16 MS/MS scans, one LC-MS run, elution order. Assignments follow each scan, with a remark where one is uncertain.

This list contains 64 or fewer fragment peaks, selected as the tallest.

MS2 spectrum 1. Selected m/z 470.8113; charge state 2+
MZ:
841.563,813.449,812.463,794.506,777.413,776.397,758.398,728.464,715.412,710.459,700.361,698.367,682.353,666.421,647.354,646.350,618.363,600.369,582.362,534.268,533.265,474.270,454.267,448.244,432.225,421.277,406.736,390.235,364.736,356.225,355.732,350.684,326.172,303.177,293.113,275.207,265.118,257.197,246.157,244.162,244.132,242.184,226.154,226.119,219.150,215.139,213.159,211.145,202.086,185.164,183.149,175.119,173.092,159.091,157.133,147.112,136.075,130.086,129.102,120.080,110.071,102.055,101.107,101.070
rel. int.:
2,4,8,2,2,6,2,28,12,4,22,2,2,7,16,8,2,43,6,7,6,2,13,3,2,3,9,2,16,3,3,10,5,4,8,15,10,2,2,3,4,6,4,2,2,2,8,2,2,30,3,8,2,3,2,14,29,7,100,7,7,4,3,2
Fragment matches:
- 101.107: imm(K)
- 129.102: y1-H2O
- 130.086: y1-NH3
- 147.112: y1
- 185.164: a2
- 211.145: b4-NH3++
- 213.159: b2
- 257.197: y2-H2O
- 275.207: y2
- 326.172: int(PID)
- 355.732: y6-H2O++
- 356.225: y6-NH3++
- 364.736: y6++
- 390.235: y3
- 421.277: y7++
- 454.267: int(KPID)
- 582.362: y5-H2O
- 600.369: y5
- 666.421: b6
- 710.459: y6-H2O
- 728.464: y6
- 794.506: b7
Matches:
  VIKPIDKK: 0.99
Measured neutral mass: 939.608 Da; Cleavage: one end was not made by the enzyme

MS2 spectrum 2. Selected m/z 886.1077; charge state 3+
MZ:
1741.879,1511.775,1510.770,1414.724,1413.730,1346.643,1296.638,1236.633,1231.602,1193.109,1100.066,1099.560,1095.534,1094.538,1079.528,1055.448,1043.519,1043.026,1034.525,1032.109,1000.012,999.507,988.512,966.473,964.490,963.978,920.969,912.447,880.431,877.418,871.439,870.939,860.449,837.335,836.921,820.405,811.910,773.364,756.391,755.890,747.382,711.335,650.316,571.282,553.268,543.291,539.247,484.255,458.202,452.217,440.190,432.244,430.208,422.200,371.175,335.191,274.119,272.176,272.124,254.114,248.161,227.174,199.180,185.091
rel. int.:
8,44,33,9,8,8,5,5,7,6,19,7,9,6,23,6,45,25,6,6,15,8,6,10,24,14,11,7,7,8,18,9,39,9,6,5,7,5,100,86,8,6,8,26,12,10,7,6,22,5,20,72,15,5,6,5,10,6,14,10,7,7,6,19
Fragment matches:
- 185.091: b2
- 248.161: y2
- 254.114: b3-H2O
- 272.124: b3
- 274.119: int(SW)
- 335.191: y3
- 371.175: int(PSW)
- 422.200: y8-NH3++
- 432.244: y4
- 440.190: b4-H2O
- 458.202: b4
- 553.268: b5-H2O
- 571.282: b5
- 650.316: y12-H2O++
- 711.335: b7-H2O
- 747.382: y14-H2O++
- 756.391: y14++
- 811.910: y15-H2O++
- 860.449: y8
- 871.439: y16++
- 880.431: precursor-NH3+++
- 912.447: y17-NH3++
- 920.969: y17++
- 964.490: y18++
- 988.512: y9
- 1000.012: y19++
- 1034.525: y20-H2O++
- 1043.519: y20++
- 1100.066: y21++
- 1193.109: y22++
- 1236.633: y23++
- 1414.724: y13
- 1511.775: y14
- 1741.879: y16
Matches:
  SPSWISASVTEPPEQ(deam)AKDEAIPSTK: 0.90
Measured neutral mass: 2655.301 Da

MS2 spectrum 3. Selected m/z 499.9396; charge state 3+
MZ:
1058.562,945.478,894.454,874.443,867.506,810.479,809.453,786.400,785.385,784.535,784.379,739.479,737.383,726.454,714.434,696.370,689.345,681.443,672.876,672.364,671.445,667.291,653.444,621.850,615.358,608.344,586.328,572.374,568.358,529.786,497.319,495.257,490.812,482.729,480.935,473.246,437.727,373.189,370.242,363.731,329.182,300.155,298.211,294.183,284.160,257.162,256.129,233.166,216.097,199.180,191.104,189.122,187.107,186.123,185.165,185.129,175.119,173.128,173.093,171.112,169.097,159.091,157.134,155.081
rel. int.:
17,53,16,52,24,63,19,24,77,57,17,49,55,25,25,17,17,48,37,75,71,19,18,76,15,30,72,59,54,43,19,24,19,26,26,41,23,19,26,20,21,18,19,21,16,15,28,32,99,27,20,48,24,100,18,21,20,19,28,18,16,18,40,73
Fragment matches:
- 155.081: b2
- 256.129: b3
- 298.211: int(ALL)
- 300.155: int(EIG)
- 437.727: y8++
- 473.246: y9++
- 480.935: y14+++
- 495.257: y5
- 529.786: y10++
- 586.328: y11++
- 608.344: y6
- 621.850: y12++
- 672.364: y13++
- 737.383: y7
- 874.443: y8
- 945.478: y9
- 1058.562: y10
Matches:
  GPTALLAHEIGFGSK: 0.99
Measured neutral mass: 1496.797 Da; Cleavage: one end was not made by the enzyme

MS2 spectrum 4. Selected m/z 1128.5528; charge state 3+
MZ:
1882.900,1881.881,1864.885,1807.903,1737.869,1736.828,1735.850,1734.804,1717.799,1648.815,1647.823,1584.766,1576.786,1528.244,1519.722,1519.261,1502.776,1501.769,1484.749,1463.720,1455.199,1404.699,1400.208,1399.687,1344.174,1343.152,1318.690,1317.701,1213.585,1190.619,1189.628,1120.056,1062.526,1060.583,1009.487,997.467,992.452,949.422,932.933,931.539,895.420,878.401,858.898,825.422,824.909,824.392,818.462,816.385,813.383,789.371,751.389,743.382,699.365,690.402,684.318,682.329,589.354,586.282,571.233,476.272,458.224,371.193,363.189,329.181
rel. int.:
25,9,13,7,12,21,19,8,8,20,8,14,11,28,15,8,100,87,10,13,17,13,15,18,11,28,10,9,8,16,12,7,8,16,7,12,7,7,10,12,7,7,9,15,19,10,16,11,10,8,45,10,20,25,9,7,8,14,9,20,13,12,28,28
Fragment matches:
- 329.181: b3
- 363.189: y3
- 371.193: int(QIE)
- 458.224: b4
- 476.272: y4
- 571.233: int(PSQEE)
- 586.282: b5
- 589.354: y5
- 682.329: b6-NH3
- 684.318: int(PSQEEL)
- 690.402: y6
- 699.365: b6
- 751.389: y13++
- 789.371: b13++
- 816.385: b14-NH3++
- 818.462: y7
- 824.909: y14++
- 931.539: y8
- 932.933: b16-H2O++
- 1060.583: y9
- 1189.628: y10
- 1213.585: y21-NH3++
- 1317.701: y11
- 1343.152: y23++
- 1399.687: y24++
- 1404.699: y12
- 1455.199: y25-NH3++
- 1463.720: y25++
- 1484.749: y13-NH3
- 1501.769: y13
- 1502.776: y13 M+1
- 1519.722: y26-NH3++
- 1528.244: y26++
- 1584.766: y27++
- 1648.815: y14
- 1717.799: b15-H2O
- 1735.850: y15
- 1864.885: b16-H2O
- 1882.900: b16
Matches:
  SQIEQLNQQN(deam)HQQASFPSQEELQTIISEK: 0.25
  SQIEQLN(deam)QQNHQQASFPSQEELQTIISEK: 0.15
  SQIEQLNQQNHQQASFPSQEELQTIISEK via the M+1 peak: 0.10
  SQIEQLNQQ(deam)NHQQASFPSQEELQTIISEK: 0.10
Measured neutral mass: 3382.637 Da

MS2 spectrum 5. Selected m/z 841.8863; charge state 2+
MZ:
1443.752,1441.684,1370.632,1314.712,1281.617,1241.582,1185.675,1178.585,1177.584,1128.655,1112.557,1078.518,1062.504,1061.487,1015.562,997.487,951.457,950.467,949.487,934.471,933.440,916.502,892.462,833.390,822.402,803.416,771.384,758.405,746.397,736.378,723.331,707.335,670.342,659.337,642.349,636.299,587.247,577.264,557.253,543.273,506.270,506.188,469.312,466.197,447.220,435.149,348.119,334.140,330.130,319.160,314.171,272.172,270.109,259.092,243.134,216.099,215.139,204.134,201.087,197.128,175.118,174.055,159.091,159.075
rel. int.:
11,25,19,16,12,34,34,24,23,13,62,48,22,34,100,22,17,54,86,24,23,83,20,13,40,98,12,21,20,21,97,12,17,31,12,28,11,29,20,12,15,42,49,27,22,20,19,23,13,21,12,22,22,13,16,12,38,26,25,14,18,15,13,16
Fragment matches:
- 159.075: b2
- 159.091: imm(W)
- 204.134: y2
- 270.109: b3-H2O
- 319.160: y3
- 435.149: int(SEW(diox))
- 466.197: y4
- 506.188: b4
- 587.247: b5-H2O
- 636.299: y6
- 659.337: y7-CH4SO
- 723.331: y7
- 758.405: y8-CH4SO
- 822.402: y8
- 933.440: y9-NH3
- 950.467: y9
- 1061.487: y10-NH3
- 1078.518: y10
- 1177.584: y11
- 1178.585: y11 M+1
Matches:
  ASEW(diox)VQQVSGLM(ox)DGK: 0.90
Measured neutral mass: 1681.758 Da

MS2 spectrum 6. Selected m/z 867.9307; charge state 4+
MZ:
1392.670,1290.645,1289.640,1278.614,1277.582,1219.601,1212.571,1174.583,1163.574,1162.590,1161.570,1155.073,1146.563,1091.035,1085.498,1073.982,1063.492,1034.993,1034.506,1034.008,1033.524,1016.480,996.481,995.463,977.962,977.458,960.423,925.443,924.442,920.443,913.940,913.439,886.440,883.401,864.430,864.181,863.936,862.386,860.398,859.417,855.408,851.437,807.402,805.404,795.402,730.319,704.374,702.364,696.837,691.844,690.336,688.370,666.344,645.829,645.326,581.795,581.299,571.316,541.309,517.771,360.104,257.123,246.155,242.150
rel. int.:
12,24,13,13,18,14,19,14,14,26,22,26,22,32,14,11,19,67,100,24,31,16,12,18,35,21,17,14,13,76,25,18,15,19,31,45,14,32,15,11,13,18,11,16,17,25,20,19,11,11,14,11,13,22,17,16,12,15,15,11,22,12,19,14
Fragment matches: no ion series assigned
Matches: no confident match
Measured neutral mass: 3467.694 Da

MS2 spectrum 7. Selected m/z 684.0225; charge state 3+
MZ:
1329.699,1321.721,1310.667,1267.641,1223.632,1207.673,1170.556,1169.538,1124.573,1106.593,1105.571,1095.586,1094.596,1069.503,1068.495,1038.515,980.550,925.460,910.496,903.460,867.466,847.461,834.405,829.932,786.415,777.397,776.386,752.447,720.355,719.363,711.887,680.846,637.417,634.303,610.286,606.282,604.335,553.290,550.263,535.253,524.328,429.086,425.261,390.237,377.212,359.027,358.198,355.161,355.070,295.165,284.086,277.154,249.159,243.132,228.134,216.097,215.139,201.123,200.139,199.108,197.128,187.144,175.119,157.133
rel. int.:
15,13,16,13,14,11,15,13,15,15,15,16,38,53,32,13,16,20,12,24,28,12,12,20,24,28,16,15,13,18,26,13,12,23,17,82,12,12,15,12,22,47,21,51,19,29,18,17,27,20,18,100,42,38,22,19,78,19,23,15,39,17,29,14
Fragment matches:
- 175.119: y1
- 284.086: b3-H2O
- 425.261: y3
- 524.328: y4
- 604.335: y10++
- 610.286: b6-H2O
- 637.417: y5
- 711.887: y12++
- 752.447: y6
- 867.466: y7
- 980.550: y8
- 1094.596: y9
- 1207.673: y10
- 1321.721: y11
Matches:
  EGDVNLTNLNLDDIVHIR: 0.99
Measured neutral mass: 2049.046 Da; Cleavage: one end was not made by the enzyme

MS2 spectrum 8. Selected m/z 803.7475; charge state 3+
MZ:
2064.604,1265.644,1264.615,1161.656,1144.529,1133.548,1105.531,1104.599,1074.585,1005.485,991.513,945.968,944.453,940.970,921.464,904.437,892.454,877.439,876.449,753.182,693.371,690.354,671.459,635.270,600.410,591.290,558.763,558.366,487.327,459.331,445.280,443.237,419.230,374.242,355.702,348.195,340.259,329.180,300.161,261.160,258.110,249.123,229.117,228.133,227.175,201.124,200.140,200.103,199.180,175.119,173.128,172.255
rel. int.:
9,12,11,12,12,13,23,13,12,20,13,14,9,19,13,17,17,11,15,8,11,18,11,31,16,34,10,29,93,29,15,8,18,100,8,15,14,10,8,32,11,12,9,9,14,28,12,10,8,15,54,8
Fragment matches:
- 175.119: y1
- 249.123: b2
- 348.195: b3
- 419.230: b4
- 892.454: y7
- 945.968: y17++
- 991.513: y8
- 1104.599: y9
- 1264.615: y10
Matches:
  TFVAVPASNSGLC(cam)IVNDELFVR via the M+1 peak: 0.90
Measured neutral mass: 2408.221 Da (M+1 peak)

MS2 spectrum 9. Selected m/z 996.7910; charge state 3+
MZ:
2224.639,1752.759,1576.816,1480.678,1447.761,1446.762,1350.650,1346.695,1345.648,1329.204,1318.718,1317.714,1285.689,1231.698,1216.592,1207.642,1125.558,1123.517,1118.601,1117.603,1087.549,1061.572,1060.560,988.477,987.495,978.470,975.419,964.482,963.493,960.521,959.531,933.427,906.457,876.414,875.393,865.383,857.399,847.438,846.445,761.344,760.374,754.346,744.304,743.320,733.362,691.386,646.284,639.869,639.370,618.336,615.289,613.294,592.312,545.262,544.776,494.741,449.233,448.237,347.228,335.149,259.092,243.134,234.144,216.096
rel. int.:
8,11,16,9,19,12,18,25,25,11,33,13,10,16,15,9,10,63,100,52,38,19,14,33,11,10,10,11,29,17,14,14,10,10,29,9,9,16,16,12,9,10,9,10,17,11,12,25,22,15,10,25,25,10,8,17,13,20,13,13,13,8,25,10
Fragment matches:
- 234.144: y2
- 347.228: y3
- 494.741: b9++
- 592.312: y5
- 613.294: b6
- 691.386: y6
- 760.374: b7
- 875.393: b8
- 906.457: y8
- 933.427: b16++
- 963.493: y9
- 988.477: b9
- 1087.549: b10
- 1123.517: y10
- 1216.592: b11
- 1345.648: b12
- 1480.678: y13
- 1752.759: b15
Matches:
  HSSTTVFDLVEEYEN(deam)IC(cam)GSQVNMLSK: 0.55
Measured neutral mass: 2987.351 Da

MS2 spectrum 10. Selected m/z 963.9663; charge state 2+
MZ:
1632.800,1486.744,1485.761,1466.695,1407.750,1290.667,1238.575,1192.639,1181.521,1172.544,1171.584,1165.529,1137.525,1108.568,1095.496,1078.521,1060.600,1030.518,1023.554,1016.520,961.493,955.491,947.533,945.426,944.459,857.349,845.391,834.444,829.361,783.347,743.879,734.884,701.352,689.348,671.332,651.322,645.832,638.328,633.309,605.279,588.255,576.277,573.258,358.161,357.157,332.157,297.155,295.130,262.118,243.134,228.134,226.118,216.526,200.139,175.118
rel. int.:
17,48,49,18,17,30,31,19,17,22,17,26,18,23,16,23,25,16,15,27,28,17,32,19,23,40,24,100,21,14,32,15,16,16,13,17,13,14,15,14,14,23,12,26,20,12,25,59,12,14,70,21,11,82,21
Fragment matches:
- 200.139: a2
- 228.134: b2
- 295.130: y2
- 297.155: b3-H2O
- 358.161: int(DEL)
- 576.277: b5
- 651.322: y5
- 689.348: b6
- 1137.525: y9
- 1238.575: y10
- 1632.800: b14
Matches:
  NLSFNITEDELKEVFE: 0.90
Measured neutral mass: 1925.918 Da; Cleavage: one end was not made by the enzyme

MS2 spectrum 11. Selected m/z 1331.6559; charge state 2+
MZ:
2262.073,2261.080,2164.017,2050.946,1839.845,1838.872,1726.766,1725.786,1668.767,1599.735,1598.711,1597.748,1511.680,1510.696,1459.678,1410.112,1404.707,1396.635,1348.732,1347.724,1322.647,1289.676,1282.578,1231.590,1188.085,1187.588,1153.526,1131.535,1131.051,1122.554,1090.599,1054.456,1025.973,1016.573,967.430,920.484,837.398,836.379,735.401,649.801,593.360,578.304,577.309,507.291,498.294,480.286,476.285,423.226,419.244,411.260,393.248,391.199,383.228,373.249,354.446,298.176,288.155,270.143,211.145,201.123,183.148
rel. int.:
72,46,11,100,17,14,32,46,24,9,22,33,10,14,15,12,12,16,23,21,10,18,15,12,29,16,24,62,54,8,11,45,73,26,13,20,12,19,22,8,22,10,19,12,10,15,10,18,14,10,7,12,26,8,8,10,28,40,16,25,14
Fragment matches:
- 183.148: int(LP-CO)
- 201.123: b2
- 211.145: int(LP)
- 270.143: b3-H2O
- 288.155: b3
- 298.176: int(SLP)
- 383.228: b4-H2O
- 411.260: int(SLPL)
- 419.244: y3
- 423.226: int(PLPD)
- 480.286: b5-H2O
- 498.294: b5
- 577.309: y5
- 593.360: b6-H2O
- 836.379: y8
- 967.430: y9
- 1025.973: y20++
- 1054.456: y10
- 1131.051: y22++
- 1153.526: y11
- 1187.588: y23++
- 1188.085: y23++ M+1
- 1282.578: y12
- 1322.647: precursor-NH3++
- 1510.696: y14
- 1597.748: y15
- 1668.767: y16
- 1725.786: y17
- 1838.872: y18
- 2050.946: y20
- 2164.017: y21
- 2261.080: y22
- 2262.073: y22 M+1
Matches:
  TVSLPLPDLGASDLEVSMGSDASPFR via the M+1 peak: 0.99
Measured neutral mass: 2661.297 Da (M+1 peak)

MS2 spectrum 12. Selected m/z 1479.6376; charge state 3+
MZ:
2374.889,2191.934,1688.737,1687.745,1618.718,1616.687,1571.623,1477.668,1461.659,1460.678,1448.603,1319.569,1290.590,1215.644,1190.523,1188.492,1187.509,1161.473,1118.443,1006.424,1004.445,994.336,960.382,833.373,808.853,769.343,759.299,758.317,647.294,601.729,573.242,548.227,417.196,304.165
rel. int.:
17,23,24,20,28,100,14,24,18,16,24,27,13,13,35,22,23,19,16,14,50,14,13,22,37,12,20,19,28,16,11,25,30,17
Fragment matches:
- 304.165: y2
- 417.196: y6++
- 548.227: y4
- 647.294: y5
- 808.853: y13++
- 833.373: y6
- 1004.445: y8
- 1161.473: b9
- 1187.509: y20++
- 1190.523: y9
- 1319.569: y10
- 1448.603: y11
- 1616.687: y13
- 1687.745: y14
- 1688.737: y14 M+1
Matches:
  NQPYIDDEWSGLNGLSSADPSSDWNAPAEEWGNWVDEER via the M+1 peak: 0.65
  NQPYIDDEWSGLN(deam)GLSSADPSSDWNAPAEEWGNWVDEER: 0.20
Measured neutral mass: 4435.891 Da (M+1 peak)

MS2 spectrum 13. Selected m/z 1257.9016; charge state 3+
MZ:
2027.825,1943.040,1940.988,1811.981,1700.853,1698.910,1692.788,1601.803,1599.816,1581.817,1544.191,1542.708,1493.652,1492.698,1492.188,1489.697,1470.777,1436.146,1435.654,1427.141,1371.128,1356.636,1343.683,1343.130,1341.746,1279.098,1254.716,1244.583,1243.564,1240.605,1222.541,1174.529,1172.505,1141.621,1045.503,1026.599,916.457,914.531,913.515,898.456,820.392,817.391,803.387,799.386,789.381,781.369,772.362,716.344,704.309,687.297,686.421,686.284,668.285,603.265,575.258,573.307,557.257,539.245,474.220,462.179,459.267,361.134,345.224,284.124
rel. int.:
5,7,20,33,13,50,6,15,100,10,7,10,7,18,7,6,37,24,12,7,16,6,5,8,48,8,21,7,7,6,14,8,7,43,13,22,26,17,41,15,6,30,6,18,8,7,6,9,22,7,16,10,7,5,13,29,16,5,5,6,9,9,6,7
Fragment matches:
- 284.124: b3-H2O
- 789.381: b8
- 803.387: y7-NH3
- 820.392: y7
- 1172.505: y20++
- 1371.128: y25++
- 1427.141: y26-NH3++
- 1435.654: y26++
- 1436.146: y26++ M+1
- 1492.188: y27++
- 1492.698: y27++ M+1
- 1542.708: y28++
- 2027.825: y17-NH3
Matches:
  DSVSGELTLEGGALVLADQ(deam)GVC(cam)C(cam)IDEFDKMAEADR: 0.45
Measured neutral mass: 3770.683 Da

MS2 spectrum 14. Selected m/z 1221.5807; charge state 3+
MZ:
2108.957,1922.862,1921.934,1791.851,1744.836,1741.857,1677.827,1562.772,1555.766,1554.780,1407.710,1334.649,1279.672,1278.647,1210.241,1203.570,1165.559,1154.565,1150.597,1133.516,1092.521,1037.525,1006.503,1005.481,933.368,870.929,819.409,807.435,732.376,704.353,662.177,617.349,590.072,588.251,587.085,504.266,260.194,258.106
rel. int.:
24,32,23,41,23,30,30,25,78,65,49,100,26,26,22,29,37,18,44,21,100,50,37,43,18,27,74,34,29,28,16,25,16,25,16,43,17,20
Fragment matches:
- 258.106: int(QE)
- 260.194: y2
- 504.266: y4
- 617.349: y5
- 704.353: b12++
- 732.376: y6
- 807.435: b7
- 819.409: y7
- 870.929: b14++
- 1005.481: y8
- 1037.525: b9
- 1092.521: y9
- 1150.597: b10
- 1334.649: y11
- 1407.710: b12
- 1554.780: b13
- 1562.772: y13
- 1791.851: y15
- 1922.862: y16
- 2108.957: y17
Matches:
  IENISHLTELQEFWMNDN(deam)LLESWSDLDELK: 0.65
  IENISHLTELQEFWMN(deam)DNLLESWSDLDELK: 0.30
Measured neutral mass: 3661.720 Da

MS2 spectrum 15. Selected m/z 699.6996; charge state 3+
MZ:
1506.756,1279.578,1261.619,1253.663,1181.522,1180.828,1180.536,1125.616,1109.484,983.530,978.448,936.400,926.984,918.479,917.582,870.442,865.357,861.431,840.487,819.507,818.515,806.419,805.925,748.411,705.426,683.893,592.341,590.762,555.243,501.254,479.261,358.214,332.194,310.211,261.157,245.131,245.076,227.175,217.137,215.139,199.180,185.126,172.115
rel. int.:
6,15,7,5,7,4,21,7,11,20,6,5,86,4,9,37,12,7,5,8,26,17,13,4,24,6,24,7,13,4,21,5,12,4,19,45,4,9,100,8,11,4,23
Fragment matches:
- 199.180: int(LL-CO)
- 217.137: a2
- 227.175: int(LL)
- 245.076: int(ED)
- 245.131: b2
- 261.157: y2
- 332.194: y3
- 358.214: b3
- 479.261: y4
- 592.341: y5
- 683.893: y12++
- 705.426: y6
- 748.411: y13++
- 805.925: y14++
- 818.515: y7
- 861.431: y15-H2O++
- 870.442: y15++
- 917.582: y8
- 918.479: y16-NH3++
- 926.984: y16++
- 983.530: y17++
- 1109.484: b9
- 1125.616: y10
- 1180.536: b10
- 1253.663: y11
- 1279.578: b11
Matches:
  MLLEDELQDAVLLLFANK, carrying a sodium ion in place of a proton (+21.982 Da) at an undetermined site: 0.90
Measured neutral mass: 2096.077 Da

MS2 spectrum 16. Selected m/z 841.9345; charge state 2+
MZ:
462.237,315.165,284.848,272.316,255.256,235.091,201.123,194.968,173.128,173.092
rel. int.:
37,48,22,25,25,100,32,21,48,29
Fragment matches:
- 173.128: a2
- 201.123: b2
- 235.091: y2
- 315.165: b3
- 462.237: b4
Matches:
  SLNFVSTLLQITMSE: 0.85
Measured neutral mass: 1681.854 Da; Cleavage: one end was not made by the enzyme

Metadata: The origin of the sample is Cricetulus griseus. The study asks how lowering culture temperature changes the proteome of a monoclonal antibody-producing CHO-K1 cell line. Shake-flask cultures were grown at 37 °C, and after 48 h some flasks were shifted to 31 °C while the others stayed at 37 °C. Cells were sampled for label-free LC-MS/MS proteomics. Conditions of this sample: strain: CHO-K1 (monoclonal antibody producing); material: cells; medium: SFM-II; treatment: temperature shift to 31 °C. Protease for the digest: trypsin. Fragmentation: HCD; instrument: Orbitrap Eclipse.